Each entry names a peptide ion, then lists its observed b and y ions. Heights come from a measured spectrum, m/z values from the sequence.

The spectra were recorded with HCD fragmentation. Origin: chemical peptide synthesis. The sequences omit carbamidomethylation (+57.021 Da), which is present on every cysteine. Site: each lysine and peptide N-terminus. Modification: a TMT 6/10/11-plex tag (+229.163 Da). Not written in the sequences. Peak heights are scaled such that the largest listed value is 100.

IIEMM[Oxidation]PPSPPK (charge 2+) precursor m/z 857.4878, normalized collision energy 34
mz 343.25; I 40; assignment b1
mz 376.28; I 35; assignment y1
mz 426.26; I 15; assignment y6(2+)
mz 456.34; I 25; assignment b2
mz 473.33; I 16; assignment y2
mz 570.38; I 91; assignment y3
mz 585.38; I 46; assignment b3
mz 657.41; I 18; assignment y4
mz 716.42; I 59; assignment b4
mz 754.47; I 19; assignment y5
mz 851.52; I 100; assignment y6
mz 863.46; I 42; assignment b5
mz 960.51; I 2; assignment b6
mz 998.55; I 4; assignment y7
mz 1129.59; I 3; assignment y8
mz 1144.59; I 7; assignment b8
mz 1258.64; I 3; assignment y9
mz 1371.72; I 2; assignment y10

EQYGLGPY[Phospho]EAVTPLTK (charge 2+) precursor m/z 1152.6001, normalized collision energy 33
mz 359.21; I 22; assignment b1
mz 376.28; I 31; assignment y1
mz 477.32; I 25; assignment y2
mz 487.27; I 33; assignment b2
mz 590.41; I 2; assignment y3
mz 650.33; I 28; assignment b3
mz 687.46; I 100; assignment y4
mz 707.36; I 30; assignment b4
mz 714.37; I 2; assignment y10(2+)
mz 788.51; I 39; assignment y5
mz 820.44; I 55; assignment b5
mz 877.46; I 35; assignment b6
mz 887.58; I 9; assignment y6
mz 958.61; I 10; assignment y7
mz 1087.66; I 4; assignment y8
mz 1346.59; I 6; assignment b9
mz 1417.62; I 7; assignment b10
mz 1427.74; I 10; assignment y10
mz 1484.76; I 19; assignment y11
mz 1516.69; I 11; assignment b11
mz 1597.84; I 3; assignment y12
mz 1617.74; I 4; assignment b12
mz 1654.87; I 6; assignment y13
mz 1817.93; I 3; assignment y14
mz 1827.88; I 2; assignment b14
mz 1928.92; I 1; assignment b15

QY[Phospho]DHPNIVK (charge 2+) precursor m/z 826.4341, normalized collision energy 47
mz 358.23; I 59; assignment b1
mz 376.28; I 69; assignment y1
mz 427.18; I 6; assignment b4(2+)
mz 475.34; I 40; assignment y2
mz 532.72; I 4; assignment b6(2+)
mz 588.43; I 15; assignment y3
mz 601.26; I 22; assignment b2
mz 702.47; I 12; assignment y4
mz 716.29; I 100; assignment b3
mz 799.52; I 42; assignment y5
mz 853.34; I 22; assignment b4
mz 936.58; I 4; assignment y6
mz 1064.44; I 4; assignment b6

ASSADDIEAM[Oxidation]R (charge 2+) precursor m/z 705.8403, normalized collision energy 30
mz 175.12; I 32; assignment y1
mz 388.24; I 13; assignment b2
mz 393.19; I 23; assignment y3
mz 475.27; I 8; assignment b3
mz 522.23; I 4; assignment y4
mz 546.31; I 4; assignment b4
mz 635.32; I 49; assignment y5
mz 661.34; I 49; assignment b5
mz 750.35; I 20; assignment y6
mz 776.36; I 100; assignment b6
mz 889.45; I 16; assignment b7
mz 1018.49; I 30; assignment b8
mz 1023.44; I 4; assignment y9
mz 1089.53; I 12; assignment b9
mz 1236.56; I 7; assignment b10

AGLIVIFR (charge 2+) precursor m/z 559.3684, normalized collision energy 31
mz 175.12; I 62; assignment y1
mz 301.21; I 16; assignment b1
mz 322.19; I 4; assignment y2
mz 358.23; I 6; assignment b2
mz 435.27; I 4; assignment y3
mz 471.31; I 23; assignment b3
mz 534.34; I 9; assignment y4
mz 584.40; I 55; assignment b4
mz 647.42; I 11; assignment y5
mz 683.47; I 100; assignment b5
mz 760.51; I 5; assignment y6
mz 796.55; I 77; assignment b6
mz 817.53; I 33; assignment y7
mz 943.62; I 32; assignment b7